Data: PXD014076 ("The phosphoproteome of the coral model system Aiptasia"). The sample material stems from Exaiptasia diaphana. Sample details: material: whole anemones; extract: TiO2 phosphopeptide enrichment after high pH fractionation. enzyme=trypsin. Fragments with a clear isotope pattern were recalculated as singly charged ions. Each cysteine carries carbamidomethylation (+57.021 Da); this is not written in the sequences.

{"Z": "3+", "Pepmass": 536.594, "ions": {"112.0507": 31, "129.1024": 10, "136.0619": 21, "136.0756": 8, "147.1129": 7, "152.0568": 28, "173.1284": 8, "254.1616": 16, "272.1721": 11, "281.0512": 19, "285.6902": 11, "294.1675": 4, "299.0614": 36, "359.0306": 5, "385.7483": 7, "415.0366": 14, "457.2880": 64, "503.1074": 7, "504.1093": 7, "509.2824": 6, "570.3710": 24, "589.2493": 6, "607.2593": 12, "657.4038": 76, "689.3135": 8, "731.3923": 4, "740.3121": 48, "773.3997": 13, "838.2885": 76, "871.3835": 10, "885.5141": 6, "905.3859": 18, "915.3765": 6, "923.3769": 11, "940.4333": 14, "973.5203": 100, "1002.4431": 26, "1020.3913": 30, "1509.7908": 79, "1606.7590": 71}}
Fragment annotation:
ion	m/z
y2-H2O	254.1616
y2	272.1721
y5^2	285.6902
b2	294.1675
y7^2	385.7483
y4	457.2880
y5	570.3710
y6	657.4038
b6-H3PO4	740.3121
b6	838.2885
y8	885.5141
b8-H3PO4	940.4333
b8-H2O	1020.3913
What it could be:
1. RHS[Phospho]FDDISIGKPR - 99%
Elemental formula: C66H107N22O23P; Backbone bonds with an ion: 7 of 12; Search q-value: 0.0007; Neutral mass: 1606.760 Da; Order taken from the database: R1-H2, S3-D5, G10-K11, P12-R13